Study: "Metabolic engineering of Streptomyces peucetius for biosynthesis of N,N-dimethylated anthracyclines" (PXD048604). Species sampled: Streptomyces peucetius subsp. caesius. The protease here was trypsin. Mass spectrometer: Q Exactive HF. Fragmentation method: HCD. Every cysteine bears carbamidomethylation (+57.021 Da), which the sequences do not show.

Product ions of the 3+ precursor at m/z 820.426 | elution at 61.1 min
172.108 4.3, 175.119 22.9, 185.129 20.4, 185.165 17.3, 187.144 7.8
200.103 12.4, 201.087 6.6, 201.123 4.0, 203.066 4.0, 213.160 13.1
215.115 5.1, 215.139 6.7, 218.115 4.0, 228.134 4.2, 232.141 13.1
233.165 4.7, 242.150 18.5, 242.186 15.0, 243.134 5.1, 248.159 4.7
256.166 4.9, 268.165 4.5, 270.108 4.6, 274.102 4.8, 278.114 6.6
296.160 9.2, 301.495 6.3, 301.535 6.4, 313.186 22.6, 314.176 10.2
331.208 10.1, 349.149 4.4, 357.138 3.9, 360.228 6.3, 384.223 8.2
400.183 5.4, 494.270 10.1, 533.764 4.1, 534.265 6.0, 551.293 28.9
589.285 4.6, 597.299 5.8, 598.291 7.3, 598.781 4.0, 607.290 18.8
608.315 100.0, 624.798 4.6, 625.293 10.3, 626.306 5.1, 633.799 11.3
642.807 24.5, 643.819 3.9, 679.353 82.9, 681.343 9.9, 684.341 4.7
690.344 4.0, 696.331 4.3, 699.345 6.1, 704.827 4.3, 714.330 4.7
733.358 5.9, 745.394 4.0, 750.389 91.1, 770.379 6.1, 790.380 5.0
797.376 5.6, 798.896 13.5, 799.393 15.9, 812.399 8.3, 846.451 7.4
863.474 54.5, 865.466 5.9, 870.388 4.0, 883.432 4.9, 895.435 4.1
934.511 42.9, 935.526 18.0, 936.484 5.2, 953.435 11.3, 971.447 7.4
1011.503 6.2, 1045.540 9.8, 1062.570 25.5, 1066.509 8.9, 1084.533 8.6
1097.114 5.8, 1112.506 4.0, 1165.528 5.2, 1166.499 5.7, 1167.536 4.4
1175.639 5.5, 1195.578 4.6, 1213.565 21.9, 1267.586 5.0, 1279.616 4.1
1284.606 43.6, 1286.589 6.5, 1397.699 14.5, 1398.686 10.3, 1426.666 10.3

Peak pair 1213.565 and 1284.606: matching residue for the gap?
The gap comes to 71.041. The residue that fits is alanine (A), residue mass 71.037.

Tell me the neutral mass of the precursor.
Using (m/z − 1.00728) × 3, the mass is 2458.256 Da.

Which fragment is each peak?
- y1 +R, 175.119
- y2 +G, 232.141
- y3 +V, 331.208
- y4 +Y, 494.270
- y5 +G, 551.293
- y6 +G, 608.315
- y7 +A, 679.353
- y8 +A, 750.389
- y9 +L, 863.474
- y10 +A, 934.511
- y11 +Q, 1062.570
- y12 +L, 1175.639
- b2 +SD, 203.066
- b3 +A, 274.102
- b6 +TLH, 625.293
- b9 +SGT, 870.388
- b10 +T, 971.447
- b11 +L, 1084.533
- b12 +E, 1213.565
- b12^2, 607.290
- b13 +A, 1284.606
- b13^2, 642.807
- b14 +L, 1397.699
- b14^2, 699.345
- b16^2 +QA, 798.896
- y2-17, 215.115
- y5-17, 534.265
- y8-17, 733.358
- y9-17, 846.451
- y11-17, 1045.540
- y18-18^2, 865.466
- b4-18, 357.138
- b10-18, 953.435
- b11-18, 1066.509
- b11-18^2, 533.764
- b12-18^2, 598.291
- b13-18^2, 633.799
- b14-18^2, 690.344
- b16-17^2, 790.380
- a6, 597.299
- QA-28 internal, 172.108
- AL internal, 185.129
- TL-28 internal, 187.144
- QA internal, 200.103
- EA internal, 201.087
- TL internal, 215.139
- LQ internal, 242.150
- LE internal, 243.134
- ALA internal, 256.166
- GGY internal, 278.114
- ALQ internal, 313.186
- AGGY internal, 349.149
- ALQA internal, 384.223
- b16^2 iso1, 799.393

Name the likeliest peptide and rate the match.
* SDATLHSGTTLEALQALAAGGYVGR 0.99

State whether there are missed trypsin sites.
No missed sites.

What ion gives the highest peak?
m/z 608.315 = y6; the last 6 residues (GGYVGR), charge 1+.

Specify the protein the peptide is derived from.
Bifunctional glutamine synthetase adenylyltransferase/adenylyl-removing enzyme (glnE, A0ABY6I7E2), residues 378 to 402.

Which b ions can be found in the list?
b2, b3, b6, b9, b10, b11, b12, b13, b14 and b16.